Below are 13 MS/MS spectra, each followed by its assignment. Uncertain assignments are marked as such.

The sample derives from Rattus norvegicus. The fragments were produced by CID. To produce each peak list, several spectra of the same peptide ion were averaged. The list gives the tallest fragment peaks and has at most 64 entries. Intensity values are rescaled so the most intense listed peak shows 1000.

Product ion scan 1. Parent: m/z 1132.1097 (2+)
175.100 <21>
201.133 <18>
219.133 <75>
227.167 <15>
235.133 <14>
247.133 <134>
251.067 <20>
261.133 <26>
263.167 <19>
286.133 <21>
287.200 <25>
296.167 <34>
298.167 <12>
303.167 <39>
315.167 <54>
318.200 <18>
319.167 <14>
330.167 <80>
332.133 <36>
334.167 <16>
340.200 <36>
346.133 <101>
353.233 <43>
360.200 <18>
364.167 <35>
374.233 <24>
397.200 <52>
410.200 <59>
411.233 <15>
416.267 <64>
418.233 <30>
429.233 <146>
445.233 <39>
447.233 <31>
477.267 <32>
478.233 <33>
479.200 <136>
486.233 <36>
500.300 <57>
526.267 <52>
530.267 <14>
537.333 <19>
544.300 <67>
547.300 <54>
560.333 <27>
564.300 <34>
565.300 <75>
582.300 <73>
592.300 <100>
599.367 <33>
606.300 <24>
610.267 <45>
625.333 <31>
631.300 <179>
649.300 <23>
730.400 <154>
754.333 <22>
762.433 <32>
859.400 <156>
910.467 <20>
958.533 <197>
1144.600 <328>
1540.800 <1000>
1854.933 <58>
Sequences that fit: {"FVYSLLGPLEWVEVSQLQR": "90%"}
Modifications: none
Ions assigned:
y2 303.167
y3 416.267
y4 544.300
y6 730.400
y8 958.533
y9 1144.600
y13 1540.800
b2 247.133
b3 410.200
y9-NH3^2+ 564.300
b5-H2O 592.300
b7-H2O 762.433
internal-VSQ 315.167
internal-GPLE 397.200
internal-YSLL 477.267
internal-PLEW 526.267
internal-PLEWV 625.333

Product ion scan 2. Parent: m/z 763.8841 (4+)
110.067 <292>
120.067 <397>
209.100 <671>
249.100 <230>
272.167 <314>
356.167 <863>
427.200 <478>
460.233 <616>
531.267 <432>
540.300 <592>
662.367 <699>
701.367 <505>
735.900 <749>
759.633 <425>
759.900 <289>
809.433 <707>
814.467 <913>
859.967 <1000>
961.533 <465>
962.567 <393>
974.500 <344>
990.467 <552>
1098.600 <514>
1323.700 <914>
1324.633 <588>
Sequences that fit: {"AHFAIMFVGVNM[Oxidation]TFFPQHFLGLAGMPR": "80%", "AHFAIM[Oxidation]FVGVNMTFFPQHFLGLAGMPR": "15%"}
Ions assigned for the leading candidate:
y2 272.167
y4 460.233
y5 531.267
y7 701.367
y8 814.467
y9 961.533
y10 1098.600
y12 1323.700
y12^2+ 662.367
y13^2+ 735.900
y14^2+ 809.433
y15^2+ 859.967
y17^2+ 990.467
b2 209.100
b3 356.167
b4 427.200
b5 540.300
b9 974.500
precursor-NH3^4+ 759.633

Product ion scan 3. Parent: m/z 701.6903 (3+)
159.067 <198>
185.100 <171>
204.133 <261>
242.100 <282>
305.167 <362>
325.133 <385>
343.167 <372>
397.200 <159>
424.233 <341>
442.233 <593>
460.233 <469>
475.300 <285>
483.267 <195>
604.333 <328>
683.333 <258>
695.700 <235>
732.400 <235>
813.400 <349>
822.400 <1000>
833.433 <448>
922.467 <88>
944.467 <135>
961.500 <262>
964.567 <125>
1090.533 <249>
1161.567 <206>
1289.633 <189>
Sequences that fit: {"SATTVPSGLGAAEQTQEGLTGK": "99%"}
Modifications: none
Ions assigned:
y2 204.133
y5 475.300
y6 604.333
y7 732.400
y8 833.433
y9 961.500
y10 1090.533
y11 1161.567
y13 1289.633
y17^2+ 822.400
y19^2+ 922.467
b5 460.233
y9-NH3 944.467
y17-H2O^2+ 813.400
b4-H2O 343.167
b5-H2O 442.233
b8-H2O 683.333
precursor-H2O^3+ 695.700

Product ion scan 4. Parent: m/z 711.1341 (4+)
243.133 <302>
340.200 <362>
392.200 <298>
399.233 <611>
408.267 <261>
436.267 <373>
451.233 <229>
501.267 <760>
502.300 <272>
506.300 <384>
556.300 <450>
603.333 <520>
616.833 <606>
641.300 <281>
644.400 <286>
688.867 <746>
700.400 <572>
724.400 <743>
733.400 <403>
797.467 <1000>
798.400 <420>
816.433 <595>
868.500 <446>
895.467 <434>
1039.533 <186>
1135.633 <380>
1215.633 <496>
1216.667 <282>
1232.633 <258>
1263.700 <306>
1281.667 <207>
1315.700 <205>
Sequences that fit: {"ALELEPLELEGSLAGSPPGLAPPPPPHR": "90%"}
Modifications: none
Ions assigned:
y4 506.300
y5 603.333
y6 700.400
y7 797.467
y7^2+ 399.233
y8 868.500
y11 1135.633
y12^2+ 616.833
y14^2+ 688.867
y15^2+ 724.400
b5 556.300
b8 895.467
b12 1281.667
y3-NH3 392.200
y12-NH3 1215.633
b12-H2O 1263.700
internal-LE 243.133

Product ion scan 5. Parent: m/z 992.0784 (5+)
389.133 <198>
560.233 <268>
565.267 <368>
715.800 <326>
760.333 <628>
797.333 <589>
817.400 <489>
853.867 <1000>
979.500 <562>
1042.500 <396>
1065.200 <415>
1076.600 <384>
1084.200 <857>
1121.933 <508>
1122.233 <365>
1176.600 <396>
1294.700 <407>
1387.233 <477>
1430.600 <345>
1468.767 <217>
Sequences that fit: {"GFSMHSIGPQSEGDYLGGEAYWAGGLHLYTPLPFRPGQGGFGELFR": "60%"}
Ions assigned:
y19^2+ 1076.600
y25^2+ 1387.233
y26^2+ 1468.767
y26^3+ 979.500
y29^3+ 1065.200
y30^3+ 1084.200
y31^3+ 1121.933
b5 560.233
b7 760.333
b10 1042.500
b11^2+ 565.267
b14 1430.600
b14^2+ 715.800
b15^2+ 797.333
b16^2+ 853.867
internal-SEGD 389.133

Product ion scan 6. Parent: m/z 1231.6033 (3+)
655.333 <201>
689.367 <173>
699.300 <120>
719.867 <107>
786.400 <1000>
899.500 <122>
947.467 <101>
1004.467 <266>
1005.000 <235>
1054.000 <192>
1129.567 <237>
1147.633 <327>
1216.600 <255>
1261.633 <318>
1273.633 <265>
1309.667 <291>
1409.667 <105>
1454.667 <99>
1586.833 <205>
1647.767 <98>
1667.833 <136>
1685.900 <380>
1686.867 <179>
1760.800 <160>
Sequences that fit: {"EIDLESIFSLNPDLVPDEDIEPSPEIPPPSSSSK": "90%"}
Modifications: none
Ions assigned:
y7 689.367
y8 786.400
y9 899.500
y13 1309.667
y13^2+ 655.333
y14^2+ 719.867
y19^2+ 1004.467
y20^2+ 1054.000
y23^2+ 1216.600
y24^2+ 1273.633
b8 947.467
b10 1147.633
b11 1261.633
b14 1586.833
b15 1685.900
b10-H2O 1129.567
b15-H2O 1667.833

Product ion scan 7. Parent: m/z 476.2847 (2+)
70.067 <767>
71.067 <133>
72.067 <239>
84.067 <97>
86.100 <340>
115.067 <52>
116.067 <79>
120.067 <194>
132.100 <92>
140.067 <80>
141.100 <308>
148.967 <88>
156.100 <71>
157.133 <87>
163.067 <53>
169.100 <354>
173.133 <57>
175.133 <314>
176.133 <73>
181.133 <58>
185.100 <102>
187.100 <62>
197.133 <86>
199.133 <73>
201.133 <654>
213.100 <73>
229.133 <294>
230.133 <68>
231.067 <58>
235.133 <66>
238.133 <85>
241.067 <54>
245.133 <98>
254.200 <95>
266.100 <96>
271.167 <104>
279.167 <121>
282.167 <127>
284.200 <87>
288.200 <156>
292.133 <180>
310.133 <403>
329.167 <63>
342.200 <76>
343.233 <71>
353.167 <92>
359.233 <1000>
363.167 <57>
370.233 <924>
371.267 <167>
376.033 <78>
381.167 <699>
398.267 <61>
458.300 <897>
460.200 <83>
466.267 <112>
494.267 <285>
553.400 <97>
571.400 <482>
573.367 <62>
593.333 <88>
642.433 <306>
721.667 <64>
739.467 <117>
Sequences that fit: {"Q[Gln->pyro-Glu]TPALVALR": "99%"}
Modifications: cyclisation to pyroglutamate on Q1
Ions assigned:
y2 288.200
y3 359.233
y4 458.300
y5 571.400
y6 642.433
y7 739.467
y7^2+ 370.233
b3 310.133
b4 381.167
b5 494.267
b6 593.333
y2-NH3 271.167
y3-NH3 342.200
b3-H2O 292.133
b4-H2O 363.167
immonium P 70.067

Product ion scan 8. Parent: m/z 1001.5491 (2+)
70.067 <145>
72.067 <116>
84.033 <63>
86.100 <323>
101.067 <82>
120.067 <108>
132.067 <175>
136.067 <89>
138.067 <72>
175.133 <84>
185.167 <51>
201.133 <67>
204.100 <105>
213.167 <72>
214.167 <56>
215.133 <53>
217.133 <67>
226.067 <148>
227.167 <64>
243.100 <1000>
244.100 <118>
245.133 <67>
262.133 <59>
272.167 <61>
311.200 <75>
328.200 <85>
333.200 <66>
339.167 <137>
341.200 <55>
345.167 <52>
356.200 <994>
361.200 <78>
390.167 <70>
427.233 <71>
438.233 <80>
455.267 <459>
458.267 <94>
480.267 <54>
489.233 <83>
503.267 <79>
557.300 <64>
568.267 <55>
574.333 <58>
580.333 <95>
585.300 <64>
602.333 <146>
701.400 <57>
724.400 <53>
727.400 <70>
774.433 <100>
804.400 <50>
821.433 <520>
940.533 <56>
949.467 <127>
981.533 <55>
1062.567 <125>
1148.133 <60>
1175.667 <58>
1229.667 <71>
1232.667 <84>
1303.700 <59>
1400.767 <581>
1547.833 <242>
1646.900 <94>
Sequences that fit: {"NQIVFPAGILQPPFFSAR": "99%"}
Modifications: none
Ions assigned:
y3 333.200
y4 480.267
y6 724.400
y7 821.433
y8 949.467
y9 1062.567
y10 1175.667
y11 1232.667
y12 1303.700
y13 1400.767
y14 1547.833
y14^2+ 774.433
y15 1646.900
b2 243.100
b3 356.200
b4 455.267
b5 602.333
b9 940.533
y7-NH3 804.400
b3-NH3 339.167
b4-NH3 438.233
b5-NH3 585.300
a3 328.200
a5 574.333
internal-FP-CO 217.133
internal-FP 245.133
immonium P 70.067
b2 isotope 244.100

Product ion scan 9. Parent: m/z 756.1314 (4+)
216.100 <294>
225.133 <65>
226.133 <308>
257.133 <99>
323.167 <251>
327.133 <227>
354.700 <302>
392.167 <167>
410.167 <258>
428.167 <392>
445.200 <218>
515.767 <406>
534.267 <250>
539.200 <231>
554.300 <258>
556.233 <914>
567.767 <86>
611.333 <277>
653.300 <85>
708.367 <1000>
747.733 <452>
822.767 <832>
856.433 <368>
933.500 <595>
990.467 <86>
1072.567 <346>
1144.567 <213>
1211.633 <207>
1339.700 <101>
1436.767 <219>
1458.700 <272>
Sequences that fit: {"Q[Gln->pyro-Glu]TSQQPAGPPAQQRPPPQGGPPQPGPGPQR": "90%"}
Modifications: cyclisation to pyroglutamate on Q1
Ions assigned:
y5 554.300
y6 611.333
y7 708.367
y7^2+ 354.700
y9 933.500
y10^2+ 515.767
y12 1144.567
y21^2+ 1072.567
y22^3+ 747.733
y25^3+ 822.767
b4 428.167
b5 556.233
b6 653.300
b14 1458.700
b4-H2O 410.167
b5-NH3 539.200
internal-SQ 216.100
internal-PPQ 323.167
internal-TSQQ 445.200
internal-PPPQGG 534.267

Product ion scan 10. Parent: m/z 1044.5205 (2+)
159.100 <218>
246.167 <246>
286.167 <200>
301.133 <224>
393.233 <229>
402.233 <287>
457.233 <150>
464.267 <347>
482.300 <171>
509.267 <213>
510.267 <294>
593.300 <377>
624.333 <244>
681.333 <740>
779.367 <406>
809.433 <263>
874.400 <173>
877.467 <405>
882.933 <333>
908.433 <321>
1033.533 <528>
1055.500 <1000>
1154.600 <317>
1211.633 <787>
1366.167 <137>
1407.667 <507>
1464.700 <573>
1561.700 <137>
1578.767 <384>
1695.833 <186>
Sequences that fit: {"Q[Gln->pyro-Glu]IVWNGPVGVFEWEAFAR": "99%"}
Modifications: cyclisation to pyroglutamate on Q1
Ions assigned:
y2 246.167
y3 393.233
y4 464.267
y5 593.300
y6 779.367
y7 908.433
y8 1055.500
y9 1154.600
y10 1211.633
y12 1407.667
y13 1464.700
y14 1578.767
y15^2+ 882.933
b4 510.267
b5 624.333
b6 681.333
b8 877.467
b10 1033.533
b15 1695.833
y14-NH3 1561.700
y15-NH3^2+ 874.400
internal-WN 301.133

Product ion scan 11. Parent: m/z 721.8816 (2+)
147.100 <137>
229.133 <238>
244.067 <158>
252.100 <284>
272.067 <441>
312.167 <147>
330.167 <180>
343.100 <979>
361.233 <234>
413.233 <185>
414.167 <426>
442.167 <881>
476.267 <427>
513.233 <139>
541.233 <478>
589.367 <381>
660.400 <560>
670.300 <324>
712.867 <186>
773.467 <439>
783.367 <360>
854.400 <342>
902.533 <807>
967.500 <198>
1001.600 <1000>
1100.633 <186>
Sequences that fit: {"Q[Gln->pyro-Glu]C[Carbamidomethyl]AVVELALDTIK": "99%"}
Modifications: cyclisation to pyroglutamate on Q1 and carbamidomethylation on C2
Ions assigned:
y3 361.233
y4 476.267
y5 589.367
y6 660.400
y7 773.467
y8 902.533
y9 1001.600
y10 1100.633
b2 272.067
b3 343.100
b4 442.167
b5 541.233
b6 670.300
b7 783.367
b8 854.400
b9 967.500
a2 244.067
precursor-H2O^2+ 712.867
internal-LDT 330.167
internal-VELA 413.233

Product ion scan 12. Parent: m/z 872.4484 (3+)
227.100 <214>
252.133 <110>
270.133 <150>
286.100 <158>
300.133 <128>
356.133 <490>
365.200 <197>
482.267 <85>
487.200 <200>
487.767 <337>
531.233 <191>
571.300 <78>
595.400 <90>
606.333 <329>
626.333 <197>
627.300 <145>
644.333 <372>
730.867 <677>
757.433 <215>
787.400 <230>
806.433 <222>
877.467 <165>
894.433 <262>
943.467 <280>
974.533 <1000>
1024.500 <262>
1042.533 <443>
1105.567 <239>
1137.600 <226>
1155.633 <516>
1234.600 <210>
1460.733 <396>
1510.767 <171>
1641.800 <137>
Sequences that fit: {"TDSINILADVLPEEMPATVLQSMK": "99%"}
Modifications: none
Ions assigned:
y5 606.333
y7 806.433
y8 877.467
y9 974.533
y9^2+ 487.767
y10 1105.567
y11 1234.600
y13 1460.733
y13^2+ 730.867
y14^2+ 787.400
y16^2+ 894.433
b5 531.233
b6 644.333
b7 757.433
b9 943.467
b10 1042.533
b11 1155.633
b14 1510.767
b15 1641.800
b3-H2O 286.100
b6-H2O 626.333
b6-NH3 627.300
b10-H2O 1024.500
b11-H2O 1137.600
internal-PE 227.100
internal-MPA 300.133

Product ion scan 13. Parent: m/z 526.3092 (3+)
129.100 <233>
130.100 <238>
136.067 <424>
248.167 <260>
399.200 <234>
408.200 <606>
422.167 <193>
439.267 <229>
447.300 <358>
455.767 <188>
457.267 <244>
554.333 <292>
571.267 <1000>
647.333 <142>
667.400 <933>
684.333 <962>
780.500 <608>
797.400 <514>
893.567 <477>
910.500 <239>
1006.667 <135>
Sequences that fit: {"KLQSPIILLYC[Carbamidomethyl]TK": "99%"}
Modifications: carbamidomethylation on C11
Ions assigned:
y2 248.167
y3 408.200
y4 571.267
y5 684.333
y6 797.400
y6^2+ 399.200
y7 910.500
y7^2+ 455.767
b4 457.267
b5 554.333
b6 667.400
b7 780.500
b8 893.567
b8^2+ 447.300
b9 1006.667
y1-H2O 129.100
b4-H2O 439.267